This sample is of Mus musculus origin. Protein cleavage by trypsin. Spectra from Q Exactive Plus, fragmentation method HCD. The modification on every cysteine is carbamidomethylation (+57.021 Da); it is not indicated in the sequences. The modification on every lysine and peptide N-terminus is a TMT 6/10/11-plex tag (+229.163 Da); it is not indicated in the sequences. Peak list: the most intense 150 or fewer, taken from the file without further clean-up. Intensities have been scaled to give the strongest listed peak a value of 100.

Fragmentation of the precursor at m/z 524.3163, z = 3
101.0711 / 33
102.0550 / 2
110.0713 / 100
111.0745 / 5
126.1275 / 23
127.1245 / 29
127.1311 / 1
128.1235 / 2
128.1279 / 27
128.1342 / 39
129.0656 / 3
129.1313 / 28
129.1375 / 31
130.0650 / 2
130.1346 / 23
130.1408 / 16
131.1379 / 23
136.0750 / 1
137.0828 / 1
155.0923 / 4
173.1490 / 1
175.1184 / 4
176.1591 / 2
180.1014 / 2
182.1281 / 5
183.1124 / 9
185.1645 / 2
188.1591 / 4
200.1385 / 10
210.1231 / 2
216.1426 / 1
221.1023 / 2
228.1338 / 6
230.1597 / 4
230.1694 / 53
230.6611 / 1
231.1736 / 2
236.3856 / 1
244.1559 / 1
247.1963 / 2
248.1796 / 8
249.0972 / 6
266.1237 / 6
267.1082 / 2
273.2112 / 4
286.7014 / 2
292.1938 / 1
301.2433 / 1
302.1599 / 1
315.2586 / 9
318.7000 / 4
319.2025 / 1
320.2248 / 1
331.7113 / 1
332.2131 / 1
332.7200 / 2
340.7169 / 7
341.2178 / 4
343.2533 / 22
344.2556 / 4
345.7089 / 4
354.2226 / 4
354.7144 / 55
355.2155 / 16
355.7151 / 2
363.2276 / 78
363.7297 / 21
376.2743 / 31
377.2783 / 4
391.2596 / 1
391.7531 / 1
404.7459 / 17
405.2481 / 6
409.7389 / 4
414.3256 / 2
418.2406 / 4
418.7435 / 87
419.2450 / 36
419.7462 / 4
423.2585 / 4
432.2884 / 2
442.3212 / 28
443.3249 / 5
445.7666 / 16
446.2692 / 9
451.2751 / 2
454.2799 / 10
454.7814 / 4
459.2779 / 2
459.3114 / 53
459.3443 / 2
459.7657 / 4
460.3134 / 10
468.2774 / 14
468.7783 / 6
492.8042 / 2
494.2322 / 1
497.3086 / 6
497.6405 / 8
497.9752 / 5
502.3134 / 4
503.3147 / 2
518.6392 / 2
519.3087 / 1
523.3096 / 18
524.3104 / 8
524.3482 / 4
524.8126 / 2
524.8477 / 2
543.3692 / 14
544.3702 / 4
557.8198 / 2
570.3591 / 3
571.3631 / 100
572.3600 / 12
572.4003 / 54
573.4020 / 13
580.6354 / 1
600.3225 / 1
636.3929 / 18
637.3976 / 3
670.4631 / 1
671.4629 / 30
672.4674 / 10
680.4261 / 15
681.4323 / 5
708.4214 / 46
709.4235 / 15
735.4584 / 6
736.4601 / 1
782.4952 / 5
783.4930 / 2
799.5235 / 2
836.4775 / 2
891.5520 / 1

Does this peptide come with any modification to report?
Yes, record oxidation on M8.

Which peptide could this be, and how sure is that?
IVEHQVLM(ox)K
P(correct): 0.99

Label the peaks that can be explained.
101.0711 -> Q immonium; 102.0550 -> E immonium; 110.0713 -> H immonium; 111.0745 -> H immonium M+1; 126.1275 -> tag reporter; 127.1245 -> tag reporter; 127.1311 -> tag reporter; 128.1235 -> tag reporter; 128.1279 -> tag reporter; 128.1342 -> tag reporter; 129.1313 -> tag reporter; 129.1375 -> tag reporter; 130.1346 -> tag reporter; 130.1408 -> tag reporter; 131.1379 -> tag reporter; 200.1385 -> QV-CO internal; 228.1338 -> QV internal; 230.1694 -> intact tag; 231.1736 -> intact tag M+1; 249.0972 -> EH-H2O internal; 266.1237 -> HQ internal; 267.1082 -> EH internal; 286.7014 -> y3-CH4SO²⁺; 315.2586 -> a1; 318.7000 -> y3²⁺; 319.2025 -> y3²⁺ M+1; 341.2178 -> QVL internal; 343.2533 -> b1; 344.2556 -> b1 M+1; 345.7089 -> b4-H2O²⁺; 354.7144 -> b4²⁺; 355.2155 -> b4²⁺ M+1; 355.7151 -> b4²⁺ M+2; 376.2743 -> y1; 377.2783 -> y1 M+1; 409.7389 -> b5-H2O²⁺; 414.3256 -> a2; 418.7435 -> b5²⁺; 419.2450 -> b5²⁺ M+1; 419.7462 -> b5²⁺ M+2; 442.3212 -> b2; 443.3249 -> b2 M+1; 459.3114 -> y2-CH4SO; 459.7657 -> b6-NH3²⁺; 460.3134 -> y2-CH4SO M+1; 468.2774 -> b6²⁺; 468.7783 -> b6²⁺ M+1; 494.2322 -> VEHQ internal; 518.6392 -> parent-NH3³⁺; 543.3692 -> a3; 544.3702 -> a3 M+1; 571.3631 -> b3; 636.3929 -> y3; 637.3976 -> y3 M+1; 671.4629 -> y4-CH4SO; 672.4674 -> y4-CH4SO M+1; 680.4261 -> a4; 681.4323 -> a4 M+1; 708.4214 -> b4; 709.4235 -> b4 M+1; 735.4584 -> y4; 736.4601 -> y4 M+1; 799.5235 -> y5-CH4SO; 836.4775 -> b5

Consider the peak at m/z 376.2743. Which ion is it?
Ion: y1. m/z: 376.2743. Corresponds to the last residue (K), charge 1+.